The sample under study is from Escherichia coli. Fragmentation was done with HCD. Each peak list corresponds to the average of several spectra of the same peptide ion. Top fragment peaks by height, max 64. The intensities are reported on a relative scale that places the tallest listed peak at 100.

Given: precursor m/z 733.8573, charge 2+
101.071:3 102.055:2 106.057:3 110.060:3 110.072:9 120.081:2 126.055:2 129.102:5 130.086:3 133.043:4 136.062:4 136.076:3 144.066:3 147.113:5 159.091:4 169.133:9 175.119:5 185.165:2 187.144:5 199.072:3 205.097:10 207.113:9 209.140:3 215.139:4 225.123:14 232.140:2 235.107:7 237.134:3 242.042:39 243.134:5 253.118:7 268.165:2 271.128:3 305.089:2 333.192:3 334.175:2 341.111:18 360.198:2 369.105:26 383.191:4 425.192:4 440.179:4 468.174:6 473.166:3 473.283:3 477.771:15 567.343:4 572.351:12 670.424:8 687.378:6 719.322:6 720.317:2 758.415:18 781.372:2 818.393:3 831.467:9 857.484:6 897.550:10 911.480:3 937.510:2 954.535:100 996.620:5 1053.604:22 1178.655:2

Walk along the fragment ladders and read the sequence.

A neutral mass of 1465.700 Da follows from the precursor at m/z 733.8573 with charge 2+.

Start at 19.018 (water plus a proton) and follow the y series from the C-terminus:
y1 175.119: +156.101 = R
y2 232.140: +57.021 = G
y3 360.198: +128.058 = Q
y4 473.283: +113.085 = L/I
y5 572.351: +99.068 = V
y6 687.378: +115.027 = D
y7 758.415: +71.037 = A
y8 857.484: +99.069 = V
y9 954.535: +97.051 = P
y10 1053.604: +99.069 = V
Last y -> MH+ (whole peptide): 413.10 = residues not identified by this step

These singly charged ions give only part of the sequence: <gap 413.10>VPVADVLQGR. Each L may be isoleucine.

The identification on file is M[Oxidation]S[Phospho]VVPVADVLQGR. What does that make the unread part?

M[Oxidation]S[Phospho]V weighs 413.102, for the gap of 413.10.
The whole peptide comes to 1465.700 Da, against 1465.700 measured.

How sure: very strong
Matched peaks: 101.07 [imm. Q], 175.12 [y1], 232.14 [y2], 268.17 [PVA internal], 360.20 [y3], 383.19 [PVAD internal], 473.28 [y4], 477.77 [y9²⁺], 572.35 [y5], 687.38 [y6], 758.42 [y7], 857.48 [y8], 937.51 [y9-NH3], 954.54 [y9], 1053.60 [y10]